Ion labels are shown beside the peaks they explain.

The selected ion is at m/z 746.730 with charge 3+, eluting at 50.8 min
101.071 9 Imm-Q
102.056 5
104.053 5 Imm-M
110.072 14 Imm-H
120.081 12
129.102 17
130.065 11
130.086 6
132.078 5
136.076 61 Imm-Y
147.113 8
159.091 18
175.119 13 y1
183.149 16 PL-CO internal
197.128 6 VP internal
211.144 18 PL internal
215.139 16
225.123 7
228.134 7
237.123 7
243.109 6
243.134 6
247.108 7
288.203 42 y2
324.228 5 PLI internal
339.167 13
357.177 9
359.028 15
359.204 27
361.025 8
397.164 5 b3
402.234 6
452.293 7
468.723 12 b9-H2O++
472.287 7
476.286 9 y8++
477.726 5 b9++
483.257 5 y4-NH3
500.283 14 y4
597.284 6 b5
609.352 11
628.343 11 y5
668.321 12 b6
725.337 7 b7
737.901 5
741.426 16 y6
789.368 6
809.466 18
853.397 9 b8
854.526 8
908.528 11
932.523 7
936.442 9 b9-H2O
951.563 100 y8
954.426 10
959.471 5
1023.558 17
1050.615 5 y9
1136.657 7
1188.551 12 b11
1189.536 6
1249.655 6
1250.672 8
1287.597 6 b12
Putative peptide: MQHSLAGQTYAVPLIQPDLR (almost certain)
Chemical formula: C99H160N28O29S | Calculated monoisotopic mass: 2237.1627 Da | Bonds covered: 13 of 19 | Precursor neutral mass: 2237.168 Da | Order not shown by the fragments: M1-H3, S4-L5, Y10-A11, P13-L14, P17-D18

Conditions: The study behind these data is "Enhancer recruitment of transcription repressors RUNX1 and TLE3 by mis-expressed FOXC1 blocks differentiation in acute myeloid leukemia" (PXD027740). Taxonomy: Homo sapiens. Recorded for this sample: strain: Fujioka; material: cultured cells, crosslinked nuclear lysate; clinical group: acute myeloid leukemia; treatment: FOXC1 antibody pull-down; extract: RIME immunoprecipitate. Digestion of the proteins employed trypsin. Measured on Q Exactive (HCD).